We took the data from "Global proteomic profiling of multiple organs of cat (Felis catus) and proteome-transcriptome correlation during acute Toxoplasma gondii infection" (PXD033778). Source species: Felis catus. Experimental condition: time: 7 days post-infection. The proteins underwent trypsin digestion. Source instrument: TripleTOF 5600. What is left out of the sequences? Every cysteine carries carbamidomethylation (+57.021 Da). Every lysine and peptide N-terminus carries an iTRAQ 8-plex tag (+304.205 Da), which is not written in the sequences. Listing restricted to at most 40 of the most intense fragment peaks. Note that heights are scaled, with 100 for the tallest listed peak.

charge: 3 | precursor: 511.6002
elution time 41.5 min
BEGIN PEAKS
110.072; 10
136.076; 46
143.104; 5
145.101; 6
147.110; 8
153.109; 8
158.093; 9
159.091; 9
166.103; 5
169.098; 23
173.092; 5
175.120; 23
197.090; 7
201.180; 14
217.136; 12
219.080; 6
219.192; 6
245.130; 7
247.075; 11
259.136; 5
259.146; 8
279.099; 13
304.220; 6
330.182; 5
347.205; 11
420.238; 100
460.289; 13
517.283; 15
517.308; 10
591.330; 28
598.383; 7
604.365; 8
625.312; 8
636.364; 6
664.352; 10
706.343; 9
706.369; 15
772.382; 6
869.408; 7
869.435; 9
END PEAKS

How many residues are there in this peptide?
Peptide length = 10 residues.

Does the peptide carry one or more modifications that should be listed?
None.

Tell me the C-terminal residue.
R, arginine.

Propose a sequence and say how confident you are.
DPFYDMLATR
Confidence in the match: 90%
Close rivals: none found

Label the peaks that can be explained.
175.120: y1
347.205: y3
460.289: y4
591.330: y5
706.343: y6
869.408: y7
420.238: b1
517.283: b2
664.352: b3
158.093: y1-17
259.136: y2-17
330.182: y3-17
636.364: a3
173.092: int AT
217.136: int ML-28
219.080: int DM-28
245.130: int ML
247.075: int DM
279.099: int YD
136.076: immonium Y

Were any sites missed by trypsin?
None.

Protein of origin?
Cytohesin 3 (CYTH3, A0ABI7WKR1), residues 477 to 486.